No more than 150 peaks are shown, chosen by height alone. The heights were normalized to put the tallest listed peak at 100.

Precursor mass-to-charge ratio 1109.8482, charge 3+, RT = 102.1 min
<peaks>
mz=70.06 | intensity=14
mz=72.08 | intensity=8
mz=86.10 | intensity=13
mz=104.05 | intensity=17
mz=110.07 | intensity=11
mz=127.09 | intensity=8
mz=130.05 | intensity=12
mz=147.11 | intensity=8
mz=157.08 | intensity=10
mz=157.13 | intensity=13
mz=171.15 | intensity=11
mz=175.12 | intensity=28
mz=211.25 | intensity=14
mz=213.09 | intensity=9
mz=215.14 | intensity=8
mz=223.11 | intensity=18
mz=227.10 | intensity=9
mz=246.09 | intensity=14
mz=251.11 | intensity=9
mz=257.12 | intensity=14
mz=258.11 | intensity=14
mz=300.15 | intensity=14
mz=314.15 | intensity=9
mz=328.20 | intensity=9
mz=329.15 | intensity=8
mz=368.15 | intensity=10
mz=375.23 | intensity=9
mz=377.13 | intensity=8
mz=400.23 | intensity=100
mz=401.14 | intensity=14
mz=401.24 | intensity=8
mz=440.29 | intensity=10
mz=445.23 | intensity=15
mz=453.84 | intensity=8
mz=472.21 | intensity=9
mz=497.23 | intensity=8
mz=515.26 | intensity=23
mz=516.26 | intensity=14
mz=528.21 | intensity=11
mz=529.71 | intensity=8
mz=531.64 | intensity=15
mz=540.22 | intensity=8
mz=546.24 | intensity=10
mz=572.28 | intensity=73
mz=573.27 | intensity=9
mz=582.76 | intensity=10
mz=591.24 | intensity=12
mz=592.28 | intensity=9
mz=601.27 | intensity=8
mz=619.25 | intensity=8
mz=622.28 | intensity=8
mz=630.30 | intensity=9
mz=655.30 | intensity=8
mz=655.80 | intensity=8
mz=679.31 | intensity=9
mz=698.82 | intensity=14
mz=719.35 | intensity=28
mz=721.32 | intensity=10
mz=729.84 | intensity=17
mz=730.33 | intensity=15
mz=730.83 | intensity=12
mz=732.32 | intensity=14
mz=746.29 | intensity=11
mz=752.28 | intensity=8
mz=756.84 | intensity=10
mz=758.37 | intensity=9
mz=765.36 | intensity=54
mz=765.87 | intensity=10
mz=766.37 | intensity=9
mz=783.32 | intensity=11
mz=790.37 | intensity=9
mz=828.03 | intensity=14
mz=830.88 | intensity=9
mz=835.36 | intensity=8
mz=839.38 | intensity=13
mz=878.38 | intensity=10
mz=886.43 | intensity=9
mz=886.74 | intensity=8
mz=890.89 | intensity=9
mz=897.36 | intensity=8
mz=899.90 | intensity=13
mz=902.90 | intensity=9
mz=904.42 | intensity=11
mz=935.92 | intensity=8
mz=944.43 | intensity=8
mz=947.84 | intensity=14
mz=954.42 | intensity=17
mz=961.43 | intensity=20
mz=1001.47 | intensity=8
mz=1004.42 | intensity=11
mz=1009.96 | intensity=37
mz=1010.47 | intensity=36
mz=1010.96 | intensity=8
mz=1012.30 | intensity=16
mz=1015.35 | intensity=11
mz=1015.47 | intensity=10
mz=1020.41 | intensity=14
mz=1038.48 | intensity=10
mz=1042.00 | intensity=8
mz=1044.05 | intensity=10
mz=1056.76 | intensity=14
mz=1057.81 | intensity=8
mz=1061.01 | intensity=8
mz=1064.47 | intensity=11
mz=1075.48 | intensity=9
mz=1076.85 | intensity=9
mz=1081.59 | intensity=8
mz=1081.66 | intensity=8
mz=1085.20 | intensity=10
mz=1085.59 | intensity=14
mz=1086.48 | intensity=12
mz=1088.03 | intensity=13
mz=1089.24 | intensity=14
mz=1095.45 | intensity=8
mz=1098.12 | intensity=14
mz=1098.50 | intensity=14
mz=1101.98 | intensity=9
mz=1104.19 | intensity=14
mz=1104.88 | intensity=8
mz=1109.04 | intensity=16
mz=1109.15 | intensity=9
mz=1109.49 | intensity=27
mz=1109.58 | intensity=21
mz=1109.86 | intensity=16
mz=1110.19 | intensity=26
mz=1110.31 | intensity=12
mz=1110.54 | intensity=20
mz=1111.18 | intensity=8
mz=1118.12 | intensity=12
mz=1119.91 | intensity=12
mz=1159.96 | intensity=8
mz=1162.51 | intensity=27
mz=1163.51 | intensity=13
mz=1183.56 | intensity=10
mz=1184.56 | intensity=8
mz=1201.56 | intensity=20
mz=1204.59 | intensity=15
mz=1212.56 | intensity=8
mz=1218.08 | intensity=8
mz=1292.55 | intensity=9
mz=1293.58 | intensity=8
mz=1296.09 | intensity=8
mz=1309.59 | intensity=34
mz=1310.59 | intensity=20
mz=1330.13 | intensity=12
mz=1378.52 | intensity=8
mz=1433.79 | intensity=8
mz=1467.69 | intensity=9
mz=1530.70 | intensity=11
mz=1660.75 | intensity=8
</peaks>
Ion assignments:
mz,ion
400.23,y3
572.28,y5
1309.59,y12
719.35,y6
175.12,y1
1162.51,y11
515.26,y4
961.43,y9
1201.56,b11
1310.59,y12 13C
104.05,Imm-M
445.23,b4
516.26,y4 13C
70.06,Imm-P
899.90,y16(2+)
1163.51,y11 13C
86.10,Imm-L/I
904.42,y8
1015.47,b9
1183.56,b11-H2O
886.43,b8
314.15,internal-GQQ
1292.55,y12-NH3
890.89,y16-H2O(2+)
1075.48,y10
758.37,b7
630.30,b6
790.37,y7
655.30,y12(2+)
72.08,Imm-V
944.43,y9-NH3
1184.56,b11-H2O 13C
215.14,b2
401.24,y3 13C
655.80,y12(2+) 13C
1660.75,b15
Proposed peptides:
1) LTETGQQQESVQEAMMNIFSNGNAFGDPQR | confident
Modified residues: none | Theoretical neutral mass: 3326.4932 Da | Mass error: +8.9 ppm | Bond coverage: 20 of 29 | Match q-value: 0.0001 | Organism: Haloferax mediterranei | Measured neutral mass: 3326.523 Da | Residues the ladder does not order: L1-T2, E3-T4, G5-Q6, S10-V11, Q12-A14, M16-I18, P28-Q29

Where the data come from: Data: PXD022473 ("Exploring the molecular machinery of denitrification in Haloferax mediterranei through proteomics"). The analysed material came from Haloferax mediterranei ATCC 33500. Digestion protease: trypsin. How were the ions fragmented? By CID.